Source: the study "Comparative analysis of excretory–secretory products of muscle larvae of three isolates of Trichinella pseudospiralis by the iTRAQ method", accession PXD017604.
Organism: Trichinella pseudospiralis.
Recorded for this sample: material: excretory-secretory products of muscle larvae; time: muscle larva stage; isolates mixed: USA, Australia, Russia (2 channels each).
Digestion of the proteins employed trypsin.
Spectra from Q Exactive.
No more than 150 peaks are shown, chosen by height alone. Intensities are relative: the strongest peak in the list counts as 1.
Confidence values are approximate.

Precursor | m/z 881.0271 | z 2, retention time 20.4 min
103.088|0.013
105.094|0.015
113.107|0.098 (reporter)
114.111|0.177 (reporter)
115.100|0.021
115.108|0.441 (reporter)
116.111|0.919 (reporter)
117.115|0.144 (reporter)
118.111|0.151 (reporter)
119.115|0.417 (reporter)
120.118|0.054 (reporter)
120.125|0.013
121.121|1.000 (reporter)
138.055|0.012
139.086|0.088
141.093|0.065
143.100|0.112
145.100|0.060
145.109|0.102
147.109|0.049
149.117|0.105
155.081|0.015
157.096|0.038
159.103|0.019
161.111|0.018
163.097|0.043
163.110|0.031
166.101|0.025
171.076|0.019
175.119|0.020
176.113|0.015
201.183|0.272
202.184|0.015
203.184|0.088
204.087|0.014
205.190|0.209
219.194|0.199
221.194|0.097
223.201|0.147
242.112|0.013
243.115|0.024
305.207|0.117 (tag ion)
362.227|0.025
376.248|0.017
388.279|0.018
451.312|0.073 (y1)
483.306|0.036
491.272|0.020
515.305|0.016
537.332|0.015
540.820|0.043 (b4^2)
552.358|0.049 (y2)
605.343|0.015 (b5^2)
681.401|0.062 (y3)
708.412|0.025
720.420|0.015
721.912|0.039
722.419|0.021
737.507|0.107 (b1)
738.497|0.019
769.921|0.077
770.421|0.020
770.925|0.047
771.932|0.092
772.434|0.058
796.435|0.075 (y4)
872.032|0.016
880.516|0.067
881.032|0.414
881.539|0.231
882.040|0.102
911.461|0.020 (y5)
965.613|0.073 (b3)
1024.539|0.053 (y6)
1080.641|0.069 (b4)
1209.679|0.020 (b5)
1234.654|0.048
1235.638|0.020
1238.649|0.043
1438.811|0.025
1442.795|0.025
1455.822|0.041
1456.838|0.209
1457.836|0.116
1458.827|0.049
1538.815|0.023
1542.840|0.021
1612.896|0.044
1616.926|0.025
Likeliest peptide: [iTRAQ8plex]-K[iTRAQ8plex]IDN[Deamidated]ETK[iTRAQ8plex]
Confidence: near certain
Mods: an iTRAQ 8-plex tag on the N-terminus, an iTRAQ 8-plex tag on K1, deamidation on N4 and an iTRAQ 8-plex tag on K7
Formula: C56[13C]21H133N18[15N]3O24
Theoretical neutral mass: 1760.0448 Da
Bonds covered: 6 of 6
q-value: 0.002
From protein: ADP-ribose pyrophosphatase, mitochondrial (Nudt9, A0A0V1F0D3)
Residues: 420-426
Observed mass: 1760.040 Da